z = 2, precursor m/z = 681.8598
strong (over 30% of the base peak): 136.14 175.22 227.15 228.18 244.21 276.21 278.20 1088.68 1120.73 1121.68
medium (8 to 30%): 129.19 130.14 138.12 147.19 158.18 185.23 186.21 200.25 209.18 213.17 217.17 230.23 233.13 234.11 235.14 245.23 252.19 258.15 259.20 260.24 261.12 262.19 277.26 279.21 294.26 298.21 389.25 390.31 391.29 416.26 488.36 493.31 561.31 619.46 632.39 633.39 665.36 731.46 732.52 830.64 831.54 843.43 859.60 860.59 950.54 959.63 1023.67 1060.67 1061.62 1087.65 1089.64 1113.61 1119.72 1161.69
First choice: SRPYQVVQETR
Confidence: 0.99
Competing matches: none
Formula: C58H95N19O19
Calculated monoisotopic mass: 1361.7052 Da
Error: -0.1 ppm
Share of listed intensity explained: 35%
Bonds covered: 5 of 10
Protein match: Translation elongation factor 2 isoform X1 (409167, A0A7M7IFF9)
Specificity: one end was not made by the enzyme
Stretches of unproven order: S1-R2, P3-Y4, Q5-V7, Q8-E9
Fragment matches:
276.21 y2
227.15 b2-NH3
244.21 b2
136.14 imm. Y
175.22 y1
731.46 y6 or b6
1119.72 y9
259.20 y2-NH3
632.39 y5 or b5
158.18 y1-NH3
859.60 y7
1087.65 b9
830.64 b7

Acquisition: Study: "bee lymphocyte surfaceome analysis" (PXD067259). Species of origin: Apis mellifera. Conditions of this sample: material: hemocytes; extract: cell-surface tryptic shaving peptides. Protease: trypsin. Instrument used: Orbitrap Exploris 240. Fragmentation used: HCD. Fragments were measured at unit resolution, so match them within 0.5 m/z.